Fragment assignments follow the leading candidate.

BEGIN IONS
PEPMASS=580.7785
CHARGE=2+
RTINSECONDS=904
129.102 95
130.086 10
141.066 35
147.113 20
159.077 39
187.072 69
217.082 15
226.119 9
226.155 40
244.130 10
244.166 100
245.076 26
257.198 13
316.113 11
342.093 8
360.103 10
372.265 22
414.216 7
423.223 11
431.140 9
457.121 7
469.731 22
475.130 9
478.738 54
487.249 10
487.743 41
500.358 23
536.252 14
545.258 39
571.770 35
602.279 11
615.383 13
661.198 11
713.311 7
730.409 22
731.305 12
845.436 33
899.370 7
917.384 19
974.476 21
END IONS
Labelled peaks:
y1 147.113
y2 244.166
y3 372.265
y4 500.358
y5 615.383
y6 730.409
y7 845.436
y7²⁺ 423.223
y8 974.476
y8²⁺ 487.743
y9²⁺ 545.258
b2 187.072
b3 316.113
b4 431.140
b6 661.198
b8 917.384
y1-H2O 129.102
y1-NH3 130.086
y2-H2O 226.155
y7-H2O²⁺ 414.216
y8-H2O²⁺ 478.738
y9-H2O²⁺ 536.252
b8-H2O 899.370
a2 159.077
precursor-H2O²⁺ 571.770
internal DE-CO 217.082
internal DK 244.130
internal DE 245.076
internal KK 257.198
internal DED-H2O 342.093
internal DED 360.103
internal DEDD 475.130
internal DDKK 487.249
Match: ADEDDDKKPK - secure
Mods: none | Formula: C47H77N13O21 | Theoretical neutral mass: 1159.5357 Da | Bonds covered: 9 of 9 | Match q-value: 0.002 | Termini: one end was not made by the enzyme | Residues the ladder does not order: none

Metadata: Digestion: trypsin. Spectra from Q Exactive, fragmentation method HCD.